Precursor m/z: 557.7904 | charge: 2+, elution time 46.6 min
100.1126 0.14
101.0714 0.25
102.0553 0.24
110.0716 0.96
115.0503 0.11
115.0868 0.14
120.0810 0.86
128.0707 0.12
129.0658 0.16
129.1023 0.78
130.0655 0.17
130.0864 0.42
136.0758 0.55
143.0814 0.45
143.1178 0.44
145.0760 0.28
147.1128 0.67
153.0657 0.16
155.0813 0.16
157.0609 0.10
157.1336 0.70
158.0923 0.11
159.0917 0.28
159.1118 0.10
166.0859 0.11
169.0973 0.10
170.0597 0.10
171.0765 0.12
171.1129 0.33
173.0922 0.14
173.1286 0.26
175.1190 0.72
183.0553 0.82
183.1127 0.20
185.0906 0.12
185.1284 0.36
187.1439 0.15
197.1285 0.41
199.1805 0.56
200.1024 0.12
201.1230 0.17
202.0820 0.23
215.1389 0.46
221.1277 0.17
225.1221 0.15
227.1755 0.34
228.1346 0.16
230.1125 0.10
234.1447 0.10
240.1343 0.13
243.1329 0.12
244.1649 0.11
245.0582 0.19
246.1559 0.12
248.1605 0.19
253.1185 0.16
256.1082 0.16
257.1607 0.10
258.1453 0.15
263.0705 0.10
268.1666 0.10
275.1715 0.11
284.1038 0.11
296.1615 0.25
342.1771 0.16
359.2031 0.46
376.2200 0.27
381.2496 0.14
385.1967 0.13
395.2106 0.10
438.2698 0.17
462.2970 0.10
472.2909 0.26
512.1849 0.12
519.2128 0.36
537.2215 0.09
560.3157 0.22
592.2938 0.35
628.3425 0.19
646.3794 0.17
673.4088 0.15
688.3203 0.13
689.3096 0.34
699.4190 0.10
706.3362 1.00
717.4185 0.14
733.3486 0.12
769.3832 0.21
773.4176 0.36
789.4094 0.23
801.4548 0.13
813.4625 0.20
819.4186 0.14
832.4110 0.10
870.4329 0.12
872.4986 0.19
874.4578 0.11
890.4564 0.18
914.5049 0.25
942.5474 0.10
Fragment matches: 147.11: y1, 275.17: y2, 376.22: y3, 592.29: y5, 706.34: y6, 819.42: y7, 890.46: y8, 225.12: b2, 296.16: b3, 129.10: y1-H2O, 130.09: y1-NH3, 257.16: y2-H2O, 258.15: y2-NH3, 688.32: y6-H2O, 689.31: y6-NH3, 197.13: a2, 268.17: a3, 101.07: imm Q, 102.06: imm E
Likeliest peptide: [Gln->pyro-Glu]-QIAINSETQK
Confidence: high, 99%
Mods: cyclisation to pyroglutamate on the N-terminus; Monoisotopic mass: 1113.5666 Da; Precursor error: -0.3 ppm; Share of listed intensity explained: 25%

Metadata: Organism(s): Drosophila melanogaster. Protein cleavage by trypsin. MS instrument: Q Exactive | fragmentation: HCD.